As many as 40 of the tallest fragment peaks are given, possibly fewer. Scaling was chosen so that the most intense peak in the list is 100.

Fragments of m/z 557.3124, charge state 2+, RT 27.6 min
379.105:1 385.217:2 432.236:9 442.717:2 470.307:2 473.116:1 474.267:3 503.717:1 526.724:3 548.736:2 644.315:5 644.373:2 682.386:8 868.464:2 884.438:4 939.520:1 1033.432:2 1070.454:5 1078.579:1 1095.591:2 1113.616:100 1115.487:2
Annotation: 432.236: y3; 644.315: y5; 470.307: b4; 682.386: b6; 868.464: b7; 884.438: y7-NH3; 442.717: y7-NH3++; 1113.616: precursor
Shortlist:
- VITRPDWAR 99%
Molecular formula: C50H80N16O13; Explained intensity: 82%; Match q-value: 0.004; Protein: TonB1 protein (tonB1, A0A0H3C912); Residues: 146-154; Species: Caulobacter vibrioides

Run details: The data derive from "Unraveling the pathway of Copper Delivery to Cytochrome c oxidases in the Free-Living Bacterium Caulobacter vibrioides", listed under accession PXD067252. The sample was obtained from Caulobacter vibrioides NA1000. Conditions of this sample: strain: NA1000; material: whole cells. Cleavage enzyme: trypsin. Acquired on timsTOF Pro.